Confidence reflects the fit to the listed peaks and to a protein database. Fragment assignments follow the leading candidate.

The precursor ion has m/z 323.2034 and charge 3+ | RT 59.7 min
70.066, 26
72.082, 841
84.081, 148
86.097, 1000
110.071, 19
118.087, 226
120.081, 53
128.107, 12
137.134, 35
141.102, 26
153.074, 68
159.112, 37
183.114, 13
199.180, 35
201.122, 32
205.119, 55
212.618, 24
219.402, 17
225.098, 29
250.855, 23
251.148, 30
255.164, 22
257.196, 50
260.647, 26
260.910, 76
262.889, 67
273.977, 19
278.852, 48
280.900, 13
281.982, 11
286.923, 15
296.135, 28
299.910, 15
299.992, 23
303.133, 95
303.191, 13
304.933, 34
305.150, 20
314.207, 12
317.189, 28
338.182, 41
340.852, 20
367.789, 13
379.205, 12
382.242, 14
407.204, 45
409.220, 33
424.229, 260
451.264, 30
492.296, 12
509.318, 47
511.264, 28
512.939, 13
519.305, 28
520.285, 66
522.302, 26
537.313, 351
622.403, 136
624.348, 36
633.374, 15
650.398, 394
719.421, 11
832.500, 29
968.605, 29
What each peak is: 118.087: y1 | 205.119: y2 | 424.229: b4 | 212.618: b4++ | 537.313: b5 | 650.398: b6 | 382.242: b7++ | 183.114: b2-NH3 | 407.204: b4-NH3 | 519.305: b5-H2O | 520.285: b5-NH3 | 260.647: b5-NH3++ | 633.374: b6-NH3 | 317.189: b6-NH3++ | 832.500: b8-H2O | 509.318: a5 | 622.403: a6 | 201.122: int. IS | 225.098: int. SH | 251.148: int. HI | 296.135: int. ASH | 314.207: int. LIS | 338.182: int. SHI | 409.220: int. ASHI | 451.264: int. SHIL | 72.082: V immonium | 84.081: K-NH3 immonium | 86.097: L/I immonium | 110.071: H immonium
Hits:
* KASHILISV (high, 98%)
Molecular formula: C44H78N12O12 | Calculated monoisotopic mass: 966.5862 Da | Precursor mass error: +2.2 ppm | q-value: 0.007 | Protein match: STE20-related kinase adapter protein alpha (STRADA, Q7RTN6) | Species: Homo sapiens

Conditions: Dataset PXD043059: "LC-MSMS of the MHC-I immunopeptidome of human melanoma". Sample: Homo sapiens. Sample conditions: extract: MHC class I immunoprecipitated peptides. The peptides under study were measured in the absence of a protease digestion step. Tandem mass spectra were obtained on orbitrap.